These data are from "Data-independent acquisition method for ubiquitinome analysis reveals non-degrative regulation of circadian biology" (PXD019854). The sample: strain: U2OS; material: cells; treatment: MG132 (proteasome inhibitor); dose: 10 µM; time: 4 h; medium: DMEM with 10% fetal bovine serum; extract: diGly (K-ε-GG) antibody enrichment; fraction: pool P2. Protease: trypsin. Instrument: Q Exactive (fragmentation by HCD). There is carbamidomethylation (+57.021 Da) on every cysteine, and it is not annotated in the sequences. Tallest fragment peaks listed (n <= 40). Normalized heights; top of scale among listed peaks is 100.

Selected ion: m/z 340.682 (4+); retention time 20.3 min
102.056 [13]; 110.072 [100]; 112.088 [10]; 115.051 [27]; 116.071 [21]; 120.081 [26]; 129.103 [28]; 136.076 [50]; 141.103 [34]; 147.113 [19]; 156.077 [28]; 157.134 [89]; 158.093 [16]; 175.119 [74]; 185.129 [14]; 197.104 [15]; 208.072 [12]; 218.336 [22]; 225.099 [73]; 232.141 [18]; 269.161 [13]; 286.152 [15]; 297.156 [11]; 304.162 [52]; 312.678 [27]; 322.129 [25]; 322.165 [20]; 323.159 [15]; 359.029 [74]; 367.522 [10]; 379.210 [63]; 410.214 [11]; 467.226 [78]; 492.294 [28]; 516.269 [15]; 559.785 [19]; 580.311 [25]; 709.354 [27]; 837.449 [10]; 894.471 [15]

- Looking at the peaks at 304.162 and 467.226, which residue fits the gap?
  Spacing 163.064 -> tyrosine (Y), residue mass 163.063.

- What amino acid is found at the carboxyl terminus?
  Arginine, i.e. R.

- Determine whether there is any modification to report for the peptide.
  Yes, specifically a diglycine remnant of ubiquitin on K5.

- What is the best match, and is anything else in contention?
  ALSHK(gg)ELYER (prob. 99%)

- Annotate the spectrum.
  y1+ = 175.119, y2+ = 304.162, y3+ = 467.226, y4+ = 580.311, y5+ = 709.354, b2+ = 185.129, y1-NH3+ = 158.093, y2-H2O+ = 286.152, a2+ = 157.134, int(SH-CO) = 197.104, int(SH) = 225.099, immonium E = 102.056, immonium H = 110.072, immonium R-NH3 = 112.088, immonium Y = 136.076